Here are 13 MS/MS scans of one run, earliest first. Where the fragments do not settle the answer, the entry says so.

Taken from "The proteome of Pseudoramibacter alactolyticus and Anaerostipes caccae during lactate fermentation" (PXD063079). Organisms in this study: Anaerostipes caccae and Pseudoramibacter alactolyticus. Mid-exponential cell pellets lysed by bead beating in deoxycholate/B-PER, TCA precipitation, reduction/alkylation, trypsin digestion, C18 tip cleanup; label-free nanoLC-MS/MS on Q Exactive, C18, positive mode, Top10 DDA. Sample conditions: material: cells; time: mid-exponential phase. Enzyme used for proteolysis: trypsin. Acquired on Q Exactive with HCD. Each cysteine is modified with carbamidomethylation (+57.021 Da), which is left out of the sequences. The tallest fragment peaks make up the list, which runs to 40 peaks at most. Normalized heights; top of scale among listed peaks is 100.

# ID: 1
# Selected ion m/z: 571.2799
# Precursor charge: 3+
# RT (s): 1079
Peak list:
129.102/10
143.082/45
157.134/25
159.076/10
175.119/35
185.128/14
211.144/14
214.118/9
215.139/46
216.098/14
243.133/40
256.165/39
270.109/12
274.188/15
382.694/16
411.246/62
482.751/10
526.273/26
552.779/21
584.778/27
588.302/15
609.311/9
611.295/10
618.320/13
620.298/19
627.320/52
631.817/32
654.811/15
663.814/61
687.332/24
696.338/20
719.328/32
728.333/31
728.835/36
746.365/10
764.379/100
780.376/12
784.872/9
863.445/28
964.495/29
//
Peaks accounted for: 175.119 y1, 274.188 y2, 411.246 y3, 526.273 y4, 627.320 y5, 764.379 y6, 382.694 y6++, 863.445 y7, 964.495 y8, 482.751 y8++, 584.778 y10++, 620.298 y11++, 663.814 y12++, 728.333 y13++, 784.872 y14++, 143.082 b2, 256.165 b3, 719.328 b14++, 609.311 y5-H2O, 746.365 y6-H2O, 552.779 y10-CH4SO++, 588.302 y11-CH4SO++, 611.295 y11-H2O++, 631.817 y12-CH4SO++, 654.811 y12-H2O++, 696.338 y13-CH4SO++, 157.134 AL-CO internal, 159.076 SA internal, 185.128 AL internal, 215.139 LE-CO internal, 216.098 SAG internal, 243.133 LE internal, 728.835 y13++ isotope
Peptide: AALESAGM(+15.99)TVHTDHVR at M+1, secure, 99%
Share of listed intensity explained: 91%; Measured neutral mass: 1710.818 Da (M+1 peak); Residues whose order the peaks leave open: G7-M8

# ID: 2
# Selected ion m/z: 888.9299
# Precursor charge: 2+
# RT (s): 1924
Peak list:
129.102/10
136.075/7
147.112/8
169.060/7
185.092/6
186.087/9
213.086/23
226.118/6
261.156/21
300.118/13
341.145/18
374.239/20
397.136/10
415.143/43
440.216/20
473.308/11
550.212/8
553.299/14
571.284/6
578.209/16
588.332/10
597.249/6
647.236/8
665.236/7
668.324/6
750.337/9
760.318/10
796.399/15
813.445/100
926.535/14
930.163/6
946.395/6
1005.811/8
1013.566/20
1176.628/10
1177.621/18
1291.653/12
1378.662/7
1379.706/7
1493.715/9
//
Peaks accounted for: 147.112 y1, 261.156 y2, 374.239 y3, 473.308 y4, 588.332 y5, 813.445 y7, 926.535 y8, 1013.566 y9, 1176.628 y10, 1291.653 y11, 1493.715 y13, 186.087 b2, 129.102 y1-H2O, 169.060 b2-NH3, 185.092 PD-CO internal, 213.086 PD internal, 226.118 PQ internal, 300.118 PDS internal, 341.145 PQD internal, 415.143 PDSD internal, 440.216 PQDV internal, 553.299 PQDVI internal, 578.209 PDSDY internal, 136.075 Imm-Y, 1177.621 y10 isotope
Peptide: ANPDSDYSLPQDVINK at M+1, secure, 99%
Share of listed intensity explained: 79%; Measured neutral mass: 1775.845 Da (M+1 peak); Residues whose order the peaks leave open: A1-N2, D4-S5, P10-Q11

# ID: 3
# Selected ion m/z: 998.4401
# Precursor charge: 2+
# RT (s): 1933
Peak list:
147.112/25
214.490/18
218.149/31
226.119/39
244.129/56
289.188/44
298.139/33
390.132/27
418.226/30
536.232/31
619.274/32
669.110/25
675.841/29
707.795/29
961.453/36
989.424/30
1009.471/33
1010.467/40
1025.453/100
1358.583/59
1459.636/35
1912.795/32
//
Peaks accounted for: 147.112 y1, 218.149 y2, 289.188 y3, 418.226 y4, 1025.453 y9, 1358.583 y12, 1459.636 y13, 536.232 b4, 707.795 b12++, 961.453 y9-CH4SO, 390.132 b3-H2O, 619.274 b5-H2O, 989.424 prec-NH3++, 244.129 DK internal, 298.139 PAE internal
Peptide: EYDKTGEFPAEM(+15.99)YEAAK at M+1, probable, 90%; else EYDKTGEFP(+15.99)AEMYEAAK at M+1, outside chance, 10%
Too few site-determining ions to place the modification firmly.
Share of listed intensity explained: 73%; Measured neutral mass: 1994.866 Da (M+1 peak); Residues whose order the peaks leave open: E1-K4, G6-F8, P9-M12

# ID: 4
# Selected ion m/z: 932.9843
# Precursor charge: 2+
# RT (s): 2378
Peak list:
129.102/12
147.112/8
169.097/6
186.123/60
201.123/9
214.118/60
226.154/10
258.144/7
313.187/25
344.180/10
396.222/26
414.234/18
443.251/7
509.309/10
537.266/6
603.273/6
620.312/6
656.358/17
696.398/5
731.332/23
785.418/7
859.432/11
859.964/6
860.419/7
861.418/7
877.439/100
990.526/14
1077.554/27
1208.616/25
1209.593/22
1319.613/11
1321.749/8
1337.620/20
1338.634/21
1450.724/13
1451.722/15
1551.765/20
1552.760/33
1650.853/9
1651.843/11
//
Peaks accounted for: 147.112 y1, 537.266 y4, 877.439 y7, 990.526 y8, 1077.554 y9, 1450.724 y12, 1551.765 y13, 1650.853 y14, 214.118 b2, 313.187 b3, 414.234 b4, 656.358 b6, 859.432 b15++, 129.102 y1-H2O, 258.144 y2-NH3, 860.419 y7-NH3, 1319.613 y11-H2O, 396.222 b4-H2O, 509.309 b5-H2O, 186.123 a2, 201.123 VT internal, 226.154 PK internal, 344.180 TLE internal, 443.251 VTLE internal, 603.273 PKDDF internal, 731.332 PKDDFQ internal, 861.418 y7-NH3 isotope, 1451.722 y12 isotope, 1552.760 y13 isotope, 1651.843 y14 isotope
Peptide: NVVTLEMSIPKDDFQK at M+1, secure, 99%
Share of listed intensity explained: 83%; Measured neutral mass: 1863.954 Da (M+1 peak); Residues whose order the peaks leave open: N1-V2, L5-E6, P10-D12, D13-Q15

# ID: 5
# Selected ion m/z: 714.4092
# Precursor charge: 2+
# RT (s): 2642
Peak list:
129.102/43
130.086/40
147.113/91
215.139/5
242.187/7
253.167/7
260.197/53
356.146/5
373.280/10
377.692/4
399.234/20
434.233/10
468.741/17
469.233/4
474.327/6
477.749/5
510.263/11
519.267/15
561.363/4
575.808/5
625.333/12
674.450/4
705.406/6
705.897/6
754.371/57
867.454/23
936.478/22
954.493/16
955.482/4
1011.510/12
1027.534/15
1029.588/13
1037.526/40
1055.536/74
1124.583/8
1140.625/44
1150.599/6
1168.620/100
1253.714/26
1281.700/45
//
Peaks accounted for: none
Peptide: not identified
Measured neutral mass: 1426.804 Da

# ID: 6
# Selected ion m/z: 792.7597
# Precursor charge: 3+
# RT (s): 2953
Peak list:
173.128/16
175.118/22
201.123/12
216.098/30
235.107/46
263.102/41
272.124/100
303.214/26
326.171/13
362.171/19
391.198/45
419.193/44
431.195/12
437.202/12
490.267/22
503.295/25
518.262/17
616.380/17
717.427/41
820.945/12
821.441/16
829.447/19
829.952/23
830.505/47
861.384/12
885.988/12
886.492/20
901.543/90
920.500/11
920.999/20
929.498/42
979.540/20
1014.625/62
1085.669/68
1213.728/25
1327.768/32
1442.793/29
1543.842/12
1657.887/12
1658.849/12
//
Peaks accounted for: 175.118 y1, 303.214 y2, 503.295 y4, 616.380 y5, 717.427 y6, 830.505 y7, 901.543 y8, 1014.625 y9, 1085.669 y10, 1213.728 y11, 1327.768 y12, 1442.793 y13, 1543.842 y14, 1657.887 y15, 829.447 y15++, 885.988 y16++, 929.498 y17++, 272.124 b3, 419.193 b4, 518.262 b5, 1658.849 b16, 920.500 y17-H2O++, 920.999 y17-NH3++, 391.198 a4, 490.267 a5, 173.128 SI-CO internal, 201.123 SI internal, 216.098 NT internal, 235.107 DF-CO internal, 263.102 DF internal, 362.171 VDF internal, 829.952 y15++ isotope, 886.492 y16++ isotope
Peptide: GVDFVSINTDNQALALTLAEKR at M+1, secure, 99%
Share of listed intensity explained: 92%; Measured neutral mass: 2375.257 Da (M+1 peak); Residues whose order the peaks leave open: G1-D3, A19-E20

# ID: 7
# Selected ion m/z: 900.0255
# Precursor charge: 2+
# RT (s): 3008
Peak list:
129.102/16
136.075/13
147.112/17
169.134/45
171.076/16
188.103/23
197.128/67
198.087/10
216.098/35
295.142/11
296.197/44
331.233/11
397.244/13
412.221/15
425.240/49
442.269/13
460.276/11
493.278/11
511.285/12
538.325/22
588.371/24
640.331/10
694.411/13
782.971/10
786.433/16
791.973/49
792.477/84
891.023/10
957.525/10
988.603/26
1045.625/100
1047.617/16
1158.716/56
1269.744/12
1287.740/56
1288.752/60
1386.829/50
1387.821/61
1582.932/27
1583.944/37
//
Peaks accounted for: 147.112 y1, 331.233 y3, 460.276 y4, 588.371 y5, 988.603 y9, 1045.625 y10, 1158.716 y11, 1287.740 y12, 1386.829 y13, 1582.932 y15, 791.973 y15++, 216.098 b2, 412.221 b4, 511.285 b5, 640.331 b6, 129.102 y1-H2O, 442.269 y4-H2O, 1269.744 y12-H2O, 782.971 y15-H2O++, 198.087 b2-H2O, 295.142 b3-H2O, 493.278 b5-H2O, 188.103 a2, 169.134 PV-CO internal, 197.128 PV internal, 296.197 PVV internal, 397.244 TPVV internal, 425.240 PVVE internal, 538.325 PVVEL internal, 792.477 y15++ isotope, 1288.752 y12 isotope, 1387.821 y13 isotope, 1583.944 y15 isotope
Peptide: NTPVVELGSTVIKEAIK at M+1, secure, 99%
Share of listed intensity explained: 92%; Measured neutral mass: 1798.036 Da (M+1 peak); Residues whose order the peaks leave open: N1-T2, P3-V4, S9-I12, A15-I16

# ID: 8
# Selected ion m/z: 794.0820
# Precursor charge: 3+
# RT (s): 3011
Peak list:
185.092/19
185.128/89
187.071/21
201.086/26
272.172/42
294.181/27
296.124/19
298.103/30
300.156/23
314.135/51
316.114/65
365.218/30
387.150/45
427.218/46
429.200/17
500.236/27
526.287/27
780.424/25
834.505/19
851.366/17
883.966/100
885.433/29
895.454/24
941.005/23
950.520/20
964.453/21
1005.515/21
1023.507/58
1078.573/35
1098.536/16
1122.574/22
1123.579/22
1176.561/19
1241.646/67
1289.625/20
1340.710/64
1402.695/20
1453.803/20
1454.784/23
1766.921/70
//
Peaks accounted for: 294.181 y2, 365.218 y3, 834.505 y7, 1078.573 y9, 1241.646 y10, 1340.710 y11, 1453.803 y12, 1766.921 y15, 883.966 y15++, 185.128 b2, 500.236 b5, 185.092 PS internal, 187.071 EG internal, 201.086 AE internal, 296.124 PSE-H2O internal, 298.103 EGE-H2O internal, 300.156 GEI internal, 314.135 PSE internal, 316.114 EGE internal, 387.150 AEGE internal, 427.218 EIPS internal, 429.200 EGEI internal, 526.287 PSEIV internal
Peptide: IAEGEIPSEIVYEDKDIIAFK at M+1, secure, 99%
Share of listed intensity explained: 69%; Measured neutral mass: 2379.224 Da (M+1 peak); Residues whose order the peaks leave open: I1-A2, E3-E5, P7-E9, E13-D14, K15-I18, F20-K21

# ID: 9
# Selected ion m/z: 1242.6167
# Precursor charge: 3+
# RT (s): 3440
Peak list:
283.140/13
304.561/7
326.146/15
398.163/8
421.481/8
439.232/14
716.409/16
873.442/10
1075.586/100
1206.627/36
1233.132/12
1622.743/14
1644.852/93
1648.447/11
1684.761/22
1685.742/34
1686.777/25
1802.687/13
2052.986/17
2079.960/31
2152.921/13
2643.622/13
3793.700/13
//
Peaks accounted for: 716.409 y7, 1075.586 y10, 1206.627 y11, 1644.852 y15, 1684.761 b16, 2079.960 b20, 283.140 a2, 326.146 PNN internal, 398.163 DPQG internal, 439.232 IPNN internal
Peptide: YFNPIGAHPSGEIGEDPQGIPNNLMPYVSQVAVGR at M+2, uncertain, 60%
Measured neutral mass: 3724.828 Da (M+2 peak)

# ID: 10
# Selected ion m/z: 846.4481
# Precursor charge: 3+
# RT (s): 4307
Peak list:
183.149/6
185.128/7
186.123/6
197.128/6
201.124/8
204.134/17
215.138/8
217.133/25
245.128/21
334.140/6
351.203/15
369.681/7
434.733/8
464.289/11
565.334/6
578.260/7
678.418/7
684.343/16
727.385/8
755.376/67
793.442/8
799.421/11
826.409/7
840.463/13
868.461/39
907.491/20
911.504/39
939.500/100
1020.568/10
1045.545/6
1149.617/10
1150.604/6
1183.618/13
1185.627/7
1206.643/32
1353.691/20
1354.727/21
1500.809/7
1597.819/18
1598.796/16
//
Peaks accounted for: 204.134 y2, 351.203 y3, 464.289 y4, 565.334 y5, 678.418 y6, 793.442 y7, 907.491 y8, 1020.568 y9, 1149.617 y10, 1206.643 y11, 1353.691 y12, 1597.819 y14, 799.421 y14++, 684.343 b7, 755.376 b8, 868.461 b9, 434.733 b9++, 939.500 b10, 1183.618 b12, 186.123 y2-H2O, 826.409 y15-NH3++, 369.681 b8-NH3++, 727.385 a8, 840.463 a9, 911.504 a10, 185.128 AI internal, 197.128 LT-H2O internal, 215.138 LT internal, 217.133 PF-CO internal, 245.128 PF internal, 334.140 FGE internal, 578.260 PFFGE internal
Peptide: AGRDNLGAIAPFFGELNDLTLFGK at M+1, secure, 99%
Share of listed intensity explained: 88%; Measured neutral mass: 2536.322 Da (M+1 peak); Residues whose order the peaks leave open: A1-G7, P11-F12, G23-K24

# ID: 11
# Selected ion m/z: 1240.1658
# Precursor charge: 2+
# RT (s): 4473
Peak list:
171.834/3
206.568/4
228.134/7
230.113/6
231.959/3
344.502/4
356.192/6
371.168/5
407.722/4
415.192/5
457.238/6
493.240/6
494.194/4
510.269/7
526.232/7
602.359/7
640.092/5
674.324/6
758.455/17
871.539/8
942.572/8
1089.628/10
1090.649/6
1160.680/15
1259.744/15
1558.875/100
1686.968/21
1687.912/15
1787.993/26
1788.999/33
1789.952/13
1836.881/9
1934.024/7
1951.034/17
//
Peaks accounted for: 602.359 y5, 758.455 y7, 871.539 y8, 942.572 y9, 1089.628 y10, 1160.680 y11, 1259.744 y12, 1558.875 y15, 1686.968 y16, 1787.993 y17, 1951.034 y18, 228.134 b2, 356.192 b3, 457.238 b4, 1934.024 y18-NH3, 510.269 b5-H2O, 674.324 b6-NH3, 230.113 QT internal, 415.192 NQTA internal, 1788.999 y17 isotope
Peptide: LNQTAYTQPAMVAFAIGVTNVLR at M+1, secure, 99%
Share of listed intensity explained: 78%; Measured neutral mass: 2478.317 Da (M+1 peak); Residues whose order the peaks leave open: L1-N2, P9-M11, G17-V18, T19-R23

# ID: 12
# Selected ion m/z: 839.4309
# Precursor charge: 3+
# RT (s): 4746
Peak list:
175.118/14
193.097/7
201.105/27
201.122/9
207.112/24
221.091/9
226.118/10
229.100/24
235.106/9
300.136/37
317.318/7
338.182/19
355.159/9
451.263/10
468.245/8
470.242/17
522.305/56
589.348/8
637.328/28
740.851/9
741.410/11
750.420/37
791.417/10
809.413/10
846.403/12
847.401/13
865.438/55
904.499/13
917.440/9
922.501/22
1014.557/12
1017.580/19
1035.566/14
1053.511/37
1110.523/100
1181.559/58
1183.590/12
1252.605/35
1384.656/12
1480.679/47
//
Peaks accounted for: 175.118 y1, 338.182 y2, 451.263 y3, 522.305 y4, 637.328 y5, 750.420 y6, 865.438 y7, 1053.511 y9, 1110.523 y10, 1181.559 y11, 1252.605 y12, 1480.679 y14, 740.851 y14++, 235.106 b2, 809.413 b8, 922.501 b9, 791.417 b8-H2O, 904.499 b9-H2O, 1017.580 b10-H2O, 207.112 a2, 201.105 PM-CO internal, 229.100 PM internal, 300.136 PMA internal
Peptide: FSVFTAVGLLPMAAGGMDIDAIYR at M+1, secure, 99%
Share of listed intensity explained: 80%; Measured neutral mass: 2515.271 Da (M+1 peak); Residues whose order the peaks leave open: F1-S2, V3-G8, P11-M12, G16-M17

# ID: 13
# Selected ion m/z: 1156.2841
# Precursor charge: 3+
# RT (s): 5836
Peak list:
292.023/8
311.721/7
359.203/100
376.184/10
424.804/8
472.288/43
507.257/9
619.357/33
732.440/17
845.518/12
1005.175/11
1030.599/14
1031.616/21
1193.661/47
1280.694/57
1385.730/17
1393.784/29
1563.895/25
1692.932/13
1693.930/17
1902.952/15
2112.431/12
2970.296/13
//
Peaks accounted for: 359.203 y3, 472.288 y4, 619.357 y5, 732.440 y6, 845.518 y7, 1030.599 y9, 1193.661 y10, 1280.694 y11, 1393.784 y12, 1563.895 y14, 1692.932 y15, 376.184 b3, 1385.730 b11, 1902.952 b16, 1693.930 y15 isotope
Peptide: FLDWEDPQKIITTSVEGLLSYNALLFIPSR at M+1, probable, 90%
Share of listed intensity explained: 83%; Measured neutral mass: 3465.830 Da (M+1 peak); Residues whose order the peaks leave open: F1-D3, W4-I11, T12-V15, G17-L18, N22-A23, P28-R30